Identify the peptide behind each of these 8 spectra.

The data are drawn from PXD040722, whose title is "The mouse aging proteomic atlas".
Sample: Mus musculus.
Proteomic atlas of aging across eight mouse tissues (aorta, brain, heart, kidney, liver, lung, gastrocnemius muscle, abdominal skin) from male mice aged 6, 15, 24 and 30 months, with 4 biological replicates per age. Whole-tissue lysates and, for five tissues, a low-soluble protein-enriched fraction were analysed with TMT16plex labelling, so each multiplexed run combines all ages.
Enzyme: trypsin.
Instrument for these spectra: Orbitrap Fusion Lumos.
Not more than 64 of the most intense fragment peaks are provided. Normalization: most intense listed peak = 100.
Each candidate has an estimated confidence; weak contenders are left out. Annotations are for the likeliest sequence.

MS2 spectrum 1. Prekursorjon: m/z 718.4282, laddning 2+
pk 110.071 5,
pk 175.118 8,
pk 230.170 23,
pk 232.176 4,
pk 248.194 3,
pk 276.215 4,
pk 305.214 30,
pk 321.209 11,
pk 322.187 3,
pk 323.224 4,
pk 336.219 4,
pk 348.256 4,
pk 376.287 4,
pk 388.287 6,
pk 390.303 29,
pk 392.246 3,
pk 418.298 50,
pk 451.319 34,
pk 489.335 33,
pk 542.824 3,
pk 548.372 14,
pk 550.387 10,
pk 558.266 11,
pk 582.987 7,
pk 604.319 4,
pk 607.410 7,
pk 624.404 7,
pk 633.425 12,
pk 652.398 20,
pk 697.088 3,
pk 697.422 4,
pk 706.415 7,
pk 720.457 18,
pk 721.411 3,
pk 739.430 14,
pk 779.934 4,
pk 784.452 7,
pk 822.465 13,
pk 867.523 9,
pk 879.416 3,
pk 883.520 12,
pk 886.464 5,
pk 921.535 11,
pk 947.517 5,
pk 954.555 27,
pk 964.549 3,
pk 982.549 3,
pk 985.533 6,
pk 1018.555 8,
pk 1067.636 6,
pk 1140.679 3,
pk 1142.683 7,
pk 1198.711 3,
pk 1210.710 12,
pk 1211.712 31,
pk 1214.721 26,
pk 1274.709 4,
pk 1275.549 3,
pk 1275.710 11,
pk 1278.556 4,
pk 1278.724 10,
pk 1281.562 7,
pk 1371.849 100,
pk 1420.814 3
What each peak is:
- cleaved tag, 305.214
- a_1, 390.303
- b_1, 418.298
- y_1, 451.319
- b_2, 489.335
- y_2, 550.387
- a_3, 624.404
- y_3-CH4SO, 633.425
- b_3, 652.398
- y_3, 697.422
- y_4-CH4SO, 720.457
- b_4, 739.430
- y_4, 784.452
- b_5-CH4SO, 822.465
- y_5-CH4SO, 883.520
- b_5, 886.464
- b_6-CH4SO, 921.535
- y_5, 947.517
- y_6-CH4SO, 954.555
- b_6, 985.533
- y_6, 1018.555
Peptide call: (+304.21)-IAYSM(+15.99)VK(+304.21) - 99%
Mods: a TMTpro tag on the N-terminus, oxidation on M5 and a TMTpro tag on K7 | Taxon: Mus musculus

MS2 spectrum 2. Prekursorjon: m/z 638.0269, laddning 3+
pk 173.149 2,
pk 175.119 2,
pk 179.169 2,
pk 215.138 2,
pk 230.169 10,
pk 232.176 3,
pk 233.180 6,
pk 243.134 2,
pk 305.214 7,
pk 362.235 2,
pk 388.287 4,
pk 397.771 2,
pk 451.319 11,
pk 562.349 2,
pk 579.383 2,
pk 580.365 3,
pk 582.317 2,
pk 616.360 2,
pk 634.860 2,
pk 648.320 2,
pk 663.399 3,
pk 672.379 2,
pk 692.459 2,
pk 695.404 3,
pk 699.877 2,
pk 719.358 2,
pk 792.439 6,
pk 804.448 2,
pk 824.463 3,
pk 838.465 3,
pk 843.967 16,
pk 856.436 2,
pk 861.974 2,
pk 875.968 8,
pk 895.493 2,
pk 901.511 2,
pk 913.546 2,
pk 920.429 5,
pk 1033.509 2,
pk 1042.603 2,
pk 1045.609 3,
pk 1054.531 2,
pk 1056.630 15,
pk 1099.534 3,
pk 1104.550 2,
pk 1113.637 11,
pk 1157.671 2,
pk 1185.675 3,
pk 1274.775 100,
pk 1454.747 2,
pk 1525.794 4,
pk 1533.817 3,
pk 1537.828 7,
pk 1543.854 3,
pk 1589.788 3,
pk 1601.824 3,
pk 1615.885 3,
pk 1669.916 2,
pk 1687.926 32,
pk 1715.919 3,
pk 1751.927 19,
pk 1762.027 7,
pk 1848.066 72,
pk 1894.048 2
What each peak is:
- cleaved tag, 305.214
- b_1, 362.235
- b_2^2, 397.771
- y_1, 451.319
- y_2-H2O, 562.349
- y_2, 580.365
- y_3-CH4SO, 663.399
- y_4-CH4SO, 792.439
- y_4, 856.436
- y_6-CH4SO, 1054.531
- b_4, 1056.630
- a_5, 1157.671
- b_5, 1185.675
- y_7-NH3, 1533.817
Peptide call: (+304.21)-GK(+304.21)FDEM(+15.99)EK(+304.21) - 90%
Mods: a TMTpro tag on the N-terminus, a TMTpro tag on K2, oxidation on M6 and a TMTpro tag on K8 | Taxon: Mus musculus

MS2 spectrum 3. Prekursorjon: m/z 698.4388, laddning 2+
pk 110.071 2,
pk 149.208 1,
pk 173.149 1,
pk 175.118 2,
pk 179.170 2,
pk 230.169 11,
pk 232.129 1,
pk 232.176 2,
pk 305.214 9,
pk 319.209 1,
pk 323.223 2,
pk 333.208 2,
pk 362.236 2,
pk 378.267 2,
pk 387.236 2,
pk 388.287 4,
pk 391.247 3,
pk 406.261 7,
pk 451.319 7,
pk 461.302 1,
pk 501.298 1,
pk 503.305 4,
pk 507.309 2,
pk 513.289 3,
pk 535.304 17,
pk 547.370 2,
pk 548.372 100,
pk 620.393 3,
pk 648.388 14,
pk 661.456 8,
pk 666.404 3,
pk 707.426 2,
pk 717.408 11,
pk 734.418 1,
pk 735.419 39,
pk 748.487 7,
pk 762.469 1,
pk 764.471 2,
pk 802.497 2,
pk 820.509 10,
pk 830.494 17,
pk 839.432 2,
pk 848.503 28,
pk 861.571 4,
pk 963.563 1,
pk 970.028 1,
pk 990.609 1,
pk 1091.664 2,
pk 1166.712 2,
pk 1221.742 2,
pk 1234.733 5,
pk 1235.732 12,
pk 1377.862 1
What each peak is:
- cleaved tag, 305.214
- a_1, 378.267
- b_1, 406.261
- y_1, 451.319
- a_2, 507.309
- b_2, 535.304
- y_2, 548.372
- a_3, 620.393
- b_3, 648.388
- y_3, 661.456
- a_4, 707.426
- b_4-H2O, 717.408
- b_4, 735.419
- y_4, 748.487
- a_5, 820.509
- b_5-H2O, 830.494
- b_5, 848.503
- y_5, 861.571
- y_6, 990.609
Peptide call: (+304.21)-TELSIPK(+304.21) - 99%
Mods: a TMTpro tag on the N-terminus and a TMTpro tag on K7 | Taxon: Mus musculus

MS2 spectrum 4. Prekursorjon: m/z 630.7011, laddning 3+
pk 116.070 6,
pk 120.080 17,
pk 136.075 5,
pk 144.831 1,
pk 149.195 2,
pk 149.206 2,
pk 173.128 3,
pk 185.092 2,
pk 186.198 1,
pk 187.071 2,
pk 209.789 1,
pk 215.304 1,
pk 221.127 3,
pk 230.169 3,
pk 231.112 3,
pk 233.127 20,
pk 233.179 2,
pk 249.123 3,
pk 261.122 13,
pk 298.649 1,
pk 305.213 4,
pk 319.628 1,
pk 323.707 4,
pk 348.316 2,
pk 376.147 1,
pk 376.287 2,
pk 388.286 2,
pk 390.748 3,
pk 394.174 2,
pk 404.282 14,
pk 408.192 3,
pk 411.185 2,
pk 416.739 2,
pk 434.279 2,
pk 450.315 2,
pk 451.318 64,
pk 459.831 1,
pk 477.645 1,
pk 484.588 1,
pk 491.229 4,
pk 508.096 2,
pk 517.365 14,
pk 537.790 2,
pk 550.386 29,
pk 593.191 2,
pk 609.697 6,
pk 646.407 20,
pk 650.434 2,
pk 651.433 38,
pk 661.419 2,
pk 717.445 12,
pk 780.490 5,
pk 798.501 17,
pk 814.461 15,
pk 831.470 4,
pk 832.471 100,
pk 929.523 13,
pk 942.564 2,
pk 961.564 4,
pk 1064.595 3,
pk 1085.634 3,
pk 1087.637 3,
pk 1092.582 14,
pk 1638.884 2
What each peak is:
- Imm-F, 120.080
- Imm-Y, 136.075
- internal-AD, 187.071
- internal-FT-CO, 221.127
- internal-FT-H2O, 231.112
- internal-PY-CO, 233.127
- internal-FT, 249.123
- internal-PY, 261.122
- cleaved tag, 305.213
- internal-DPY, 376.147
- a_1, 376.287
- y_4-H2O^2, 390.748
- b_1, 404.282
- internal-PYF, 408.192
- y_1, 451.318
- b_2, 517.365
- y_2, 550.386
- b_3, 646.407
- y_3, 651.433
- b_4, 717.445
- y_4-H2O, 780.490
- y_4, 798.501
- b_5-H2O, 814.461
- b_5, 832.471
- b_6, 929.523
- y_5, 961.564
- a_7, 1064.595
- b_7, 1092.582
Peptide call: (+304.21)-VLEADPYFTVK(+304.21) - 99%
Mods: a TMTpro tag on the N-terminus and a TMTpro tag on K11 | Taxon: Mus musculus

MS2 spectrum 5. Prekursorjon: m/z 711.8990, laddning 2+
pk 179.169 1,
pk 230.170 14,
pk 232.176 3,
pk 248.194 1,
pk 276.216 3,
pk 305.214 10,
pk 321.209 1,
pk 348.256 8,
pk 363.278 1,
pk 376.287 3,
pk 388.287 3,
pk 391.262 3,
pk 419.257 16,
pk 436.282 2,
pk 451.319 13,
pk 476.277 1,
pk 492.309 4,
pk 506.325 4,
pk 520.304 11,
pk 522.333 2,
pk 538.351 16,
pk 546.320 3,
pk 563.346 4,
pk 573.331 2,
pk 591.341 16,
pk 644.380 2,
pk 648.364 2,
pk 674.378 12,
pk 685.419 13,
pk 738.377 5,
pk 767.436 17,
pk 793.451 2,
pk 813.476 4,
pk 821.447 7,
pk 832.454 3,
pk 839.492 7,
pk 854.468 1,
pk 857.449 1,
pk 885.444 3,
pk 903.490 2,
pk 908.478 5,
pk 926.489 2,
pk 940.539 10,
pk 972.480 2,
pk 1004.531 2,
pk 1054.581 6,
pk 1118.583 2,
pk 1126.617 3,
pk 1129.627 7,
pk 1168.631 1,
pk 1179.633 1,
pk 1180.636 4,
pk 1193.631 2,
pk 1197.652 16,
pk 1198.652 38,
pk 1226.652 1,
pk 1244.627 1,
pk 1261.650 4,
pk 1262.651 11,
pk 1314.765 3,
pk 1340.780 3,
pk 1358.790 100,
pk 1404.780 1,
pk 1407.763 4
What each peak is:
- cleaved tag, 305.214
- a_1, 391.262
- b_1, 419.257
- y_1, 451.319
- a_2, 492.309
- b_2, 520.304
- y_2, 538.351
- a_3, 563.346
- b_3-H2O, 573.331
- b_3, 591.341
- b_4-CH4SO, 674.378
- y_3, 685.419
- b_4, 738.377
- b_5-CH4SO, 821.447
- y_4, 832.454
- y_5-CH4SO, 839.492
- a_5, 857.449
- b_5, 885.444
- y_5, 903.490
- b_6-CH4SO, 908.478
- y_6-CH4SO, 940.539
- b_6, 972.480
- y_6, 1004.531
Peptide call: (+304.21)-NTAM(+15.99)FSK(+304.21) - 99%
Mods: a TMTpro tag on the N-terminus, oxidation on M4 and a TMTpro tag on K7

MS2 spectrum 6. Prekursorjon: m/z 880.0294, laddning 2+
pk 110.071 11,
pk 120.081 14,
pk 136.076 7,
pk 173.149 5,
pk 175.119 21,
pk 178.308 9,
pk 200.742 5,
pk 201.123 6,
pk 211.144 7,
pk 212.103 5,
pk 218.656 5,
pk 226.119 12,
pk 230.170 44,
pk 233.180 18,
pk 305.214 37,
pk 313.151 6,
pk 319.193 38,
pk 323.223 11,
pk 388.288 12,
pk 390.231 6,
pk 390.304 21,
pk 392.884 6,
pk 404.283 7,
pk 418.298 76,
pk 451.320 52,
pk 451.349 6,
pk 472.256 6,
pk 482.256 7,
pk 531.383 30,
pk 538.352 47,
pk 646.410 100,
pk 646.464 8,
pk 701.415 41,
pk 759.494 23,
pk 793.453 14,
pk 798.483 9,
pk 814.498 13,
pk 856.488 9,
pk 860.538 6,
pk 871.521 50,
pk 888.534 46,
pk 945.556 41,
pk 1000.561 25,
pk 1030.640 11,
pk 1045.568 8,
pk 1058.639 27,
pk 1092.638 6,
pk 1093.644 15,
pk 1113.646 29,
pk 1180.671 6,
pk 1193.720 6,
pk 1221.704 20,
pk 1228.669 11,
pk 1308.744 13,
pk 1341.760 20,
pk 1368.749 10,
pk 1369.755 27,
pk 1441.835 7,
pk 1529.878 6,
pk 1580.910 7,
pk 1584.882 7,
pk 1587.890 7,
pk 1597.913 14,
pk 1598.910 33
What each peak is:
- Imm-Y, 136.076
- cleaved tag, 305.214
- a_1, 390.304
- b_1, 418.298
- y_1, 451.320
- b_2, 531.383
- y_2, 538.352
- b_3, 646.410
- y_3, 701.415
- b_4, 759.494
- y_4, 814.498
- a_5, 860.538
- y_5, 871.521
- b_5, 888.534
- b_6, 945.556
- y_6, 1000.561
- a_7, 1030.640
- b_7, 1058.639
- y_7, 1113.646
- b_8, 1221.704
- y_8, 1228.669
- b_9, 1308.744
- y_9, 1341.760
Peptide call: (+304.21)-LLDIEGLYSK(+304.21) - 99%
Mods: a TMTpro tag on the N-terminus and a TMTpro tag on K10 | Taxon: Mus musculus

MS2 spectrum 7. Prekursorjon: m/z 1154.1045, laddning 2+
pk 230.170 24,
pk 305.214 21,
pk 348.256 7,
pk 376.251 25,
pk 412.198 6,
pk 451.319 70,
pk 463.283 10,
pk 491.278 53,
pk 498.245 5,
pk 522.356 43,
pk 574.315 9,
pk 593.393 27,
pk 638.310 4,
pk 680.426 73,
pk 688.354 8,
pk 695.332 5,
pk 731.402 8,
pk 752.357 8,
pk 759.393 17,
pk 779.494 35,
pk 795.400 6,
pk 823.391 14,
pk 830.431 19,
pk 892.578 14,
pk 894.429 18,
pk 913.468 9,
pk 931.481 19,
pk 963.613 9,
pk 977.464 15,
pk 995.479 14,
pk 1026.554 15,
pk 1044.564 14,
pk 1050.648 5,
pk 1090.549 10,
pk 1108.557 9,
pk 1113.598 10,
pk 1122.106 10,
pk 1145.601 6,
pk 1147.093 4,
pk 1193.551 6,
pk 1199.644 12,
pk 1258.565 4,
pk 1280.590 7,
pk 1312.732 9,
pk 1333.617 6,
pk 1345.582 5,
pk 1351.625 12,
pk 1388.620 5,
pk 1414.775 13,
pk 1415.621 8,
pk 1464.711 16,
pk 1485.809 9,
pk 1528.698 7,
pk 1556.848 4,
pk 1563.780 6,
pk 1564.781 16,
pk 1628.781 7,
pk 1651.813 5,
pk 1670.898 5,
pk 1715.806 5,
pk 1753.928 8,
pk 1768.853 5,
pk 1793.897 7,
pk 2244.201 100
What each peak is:
- cleaved tag, 305.214
- a_1, 348.256
- b_1, 376.251
- y_1, 451.319
- a_2, 463.283
- b_2, 491.278
- y_2, 522.356
- b_3-CH4SO, 574.315
- y_3, 593.393
- b_3, 638.310
- y_4, 680.426
- b_5-CH4SO, 688.354
- b_4, 695.332
- b_5, 752.357
- b_6-CH4SO, 759.393
- y_5, 779.494
- a_6, 795.400
- b_6, 823.391
- b_7-CH4SO, 830.431
- y_6, 892.578
- b_7, 894.429
- b_8-CH4SO, 931.481
- y_7, 963.613
- b_8-H2O, 977.464
- b_8, 995.479
- b_9-CH4SO, 1044.564
- y_8, 1050.648
- b_9-H2O, 1090.549
- b_9, 1108.557
- precursor-CH4SO^2, 1122.106
- y_9, 1199.644
- b_11-CH4SO, 1280.590
- y_10, 1312.732
- b_12-CH4SO, 1351.625
- b_12, 1415.621
- b_13-CH4SO, 1464.711
- b_13, 1528.698
- b_14-CH4SO, 1563.780
Peptide call: [+304.2071]-ADM[+15.9949]GGAATIC[+45.9877]SAIVSAAK[+304.2071] - 90%
Taxon: Mus musculus

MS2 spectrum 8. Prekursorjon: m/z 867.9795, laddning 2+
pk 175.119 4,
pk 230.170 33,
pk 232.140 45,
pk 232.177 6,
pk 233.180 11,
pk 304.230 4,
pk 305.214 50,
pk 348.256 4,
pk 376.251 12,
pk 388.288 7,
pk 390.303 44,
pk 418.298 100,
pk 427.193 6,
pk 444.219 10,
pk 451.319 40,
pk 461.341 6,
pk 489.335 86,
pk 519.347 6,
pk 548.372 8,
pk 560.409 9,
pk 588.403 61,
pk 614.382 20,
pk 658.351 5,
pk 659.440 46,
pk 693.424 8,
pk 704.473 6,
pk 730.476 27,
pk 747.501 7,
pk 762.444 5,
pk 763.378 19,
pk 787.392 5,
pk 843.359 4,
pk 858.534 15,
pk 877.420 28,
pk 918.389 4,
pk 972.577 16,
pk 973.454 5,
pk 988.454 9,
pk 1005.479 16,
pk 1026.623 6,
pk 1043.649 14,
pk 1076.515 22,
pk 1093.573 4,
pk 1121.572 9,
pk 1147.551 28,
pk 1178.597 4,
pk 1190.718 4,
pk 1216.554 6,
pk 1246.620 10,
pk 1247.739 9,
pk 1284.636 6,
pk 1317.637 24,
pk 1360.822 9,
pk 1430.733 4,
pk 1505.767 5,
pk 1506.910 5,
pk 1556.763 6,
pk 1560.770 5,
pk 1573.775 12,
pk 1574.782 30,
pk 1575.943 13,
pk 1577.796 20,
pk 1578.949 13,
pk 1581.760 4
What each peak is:
- cleaved tag, 305.214
- a_1, 390.303
- b_1, 418.298
- y_1, 451.319
- a_2, 461.341
- b_2, 489.335
- a_3, 560.409
- b_3, 588.403
- y_2, 614.382
- b_4, 659.440
- b_5, 730.476
- y_3, 763.378
- b_6, 858.534
- y_4, 877.420
- b_7, 972.577
- y_5-NH3, 988.454
- y_5, 1005.479
- y_6, 1076.515
- a_8, 1093.573
- b_8, 1121.572
- y_7, 1147.551
- y_8, 1246.620
- b_9, 1284.636
Peptide call: [+304.2071]-IAVAAQNC[+45.9877]YK[+304.2071] - 90%
Taxon: Mus musculus